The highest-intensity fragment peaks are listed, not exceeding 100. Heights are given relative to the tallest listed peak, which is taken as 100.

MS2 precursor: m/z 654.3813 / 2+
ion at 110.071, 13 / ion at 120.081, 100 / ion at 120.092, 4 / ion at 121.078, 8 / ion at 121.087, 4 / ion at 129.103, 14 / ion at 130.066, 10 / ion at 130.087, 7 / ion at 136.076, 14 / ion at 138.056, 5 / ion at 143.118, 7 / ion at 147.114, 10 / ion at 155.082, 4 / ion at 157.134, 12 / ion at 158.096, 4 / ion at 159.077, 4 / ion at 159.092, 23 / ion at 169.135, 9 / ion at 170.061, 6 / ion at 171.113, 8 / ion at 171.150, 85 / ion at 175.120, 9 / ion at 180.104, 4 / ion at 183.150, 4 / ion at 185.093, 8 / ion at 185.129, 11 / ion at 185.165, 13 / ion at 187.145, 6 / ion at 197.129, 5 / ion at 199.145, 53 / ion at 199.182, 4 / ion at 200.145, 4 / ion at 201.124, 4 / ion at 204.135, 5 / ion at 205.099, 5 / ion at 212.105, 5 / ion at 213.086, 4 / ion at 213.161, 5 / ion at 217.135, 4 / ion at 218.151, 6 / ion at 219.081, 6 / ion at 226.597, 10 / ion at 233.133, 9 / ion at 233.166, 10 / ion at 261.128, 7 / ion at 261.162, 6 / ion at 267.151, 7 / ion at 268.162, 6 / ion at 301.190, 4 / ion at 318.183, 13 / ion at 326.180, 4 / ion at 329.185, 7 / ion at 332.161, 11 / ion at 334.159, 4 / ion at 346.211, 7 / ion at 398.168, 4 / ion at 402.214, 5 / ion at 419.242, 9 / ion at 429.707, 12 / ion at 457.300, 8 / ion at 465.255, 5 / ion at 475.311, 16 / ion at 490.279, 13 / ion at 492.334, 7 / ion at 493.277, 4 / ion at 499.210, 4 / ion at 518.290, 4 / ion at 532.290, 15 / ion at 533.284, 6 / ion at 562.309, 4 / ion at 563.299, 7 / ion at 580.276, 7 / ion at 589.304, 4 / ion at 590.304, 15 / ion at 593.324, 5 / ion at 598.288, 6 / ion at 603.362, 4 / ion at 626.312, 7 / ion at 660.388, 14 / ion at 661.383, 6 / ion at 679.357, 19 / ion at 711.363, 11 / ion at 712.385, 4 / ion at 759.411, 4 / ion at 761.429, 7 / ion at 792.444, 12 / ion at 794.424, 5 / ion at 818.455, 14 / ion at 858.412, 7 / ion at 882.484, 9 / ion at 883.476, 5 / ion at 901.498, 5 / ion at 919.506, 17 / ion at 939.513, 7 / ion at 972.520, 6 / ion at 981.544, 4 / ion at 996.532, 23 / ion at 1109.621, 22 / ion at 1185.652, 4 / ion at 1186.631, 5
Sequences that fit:
1. VVLGFLFWQAK, 0.99
Modified residues: none
Chemical formula: C67H98N14O13
Monoisotopic mass: 1306.7438 Da
Precursor mass error: +3.3 ppm
Share of listed intensity explained: 43%
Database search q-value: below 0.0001
Order taken from the database: none
Fragment ions:
  120.081 immonium F
  129.103 y1-H2O+
  130.087 y1-NH3+
  147.114 y1+
  159.092 immonium W
  171.150 a2+
  199.145 b2+
  201.124 y2-NH3+
  218.151 y2+
  318.183 int(LGF)
  329.185 y3-NH3+
  346.211 y3+
  465.255 int(GFLF)
  532.290 y4+
  679.357 y5+
  792.444 y6+
  939.513 y7+
  996.532 y8+
  1109.621 y9+

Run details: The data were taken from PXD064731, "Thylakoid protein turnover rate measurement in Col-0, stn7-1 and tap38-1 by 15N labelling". Species of origin: Arabidopsis thaliana. The study asks how state transitions affect thylakoid protein turnover in Arabidopsis. In vivo 15N labelling was used to measure turnover rates in wild type Col-0 and in stn7-1 and tap38-1 knockout mutants, which are locked in State I and State II respectively. Only two wild-type runs, at labelling time points T0 and T1, are present here. Sample details: strain: Col-0; genotype: wild type; treatment: 15N metabolic labelling. Protein cleavage by trypsin. Run on Orbitrap Exploris 240, fragmented with HCD.